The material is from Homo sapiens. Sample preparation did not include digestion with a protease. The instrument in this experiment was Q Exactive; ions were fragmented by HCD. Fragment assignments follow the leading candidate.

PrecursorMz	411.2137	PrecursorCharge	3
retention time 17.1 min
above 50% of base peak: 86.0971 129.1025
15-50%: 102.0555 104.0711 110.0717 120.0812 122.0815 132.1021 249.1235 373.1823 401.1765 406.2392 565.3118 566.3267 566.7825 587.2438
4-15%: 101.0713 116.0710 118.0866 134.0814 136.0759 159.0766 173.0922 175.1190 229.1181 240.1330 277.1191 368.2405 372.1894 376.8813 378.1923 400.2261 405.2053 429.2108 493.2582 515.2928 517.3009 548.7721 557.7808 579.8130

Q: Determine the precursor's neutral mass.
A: Neutral mass = 3 × (m/z − 1.00728) = 1230.619 Da.

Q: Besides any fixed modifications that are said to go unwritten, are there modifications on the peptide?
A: No modification to report.

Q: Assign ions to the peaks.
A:
* 118.09 = y1
* 517.30 = y5
* 401.18 = b3
* 587.24 = b5
* 429.21 = b8²⁺
* 493.26 = b9²⁺
* 557.78 = b10²⁺
* 229.12 = y2-H2O
* 548.77 = b10-H2O²⁺
* 373.18 = a3
* 102.06 = imm(E)

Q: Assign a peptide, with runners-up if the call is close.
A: REDGEKAAKEV
Est. probability: 0.99

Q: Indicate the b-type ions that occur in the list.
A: b3, b5, b8, b9 and b10.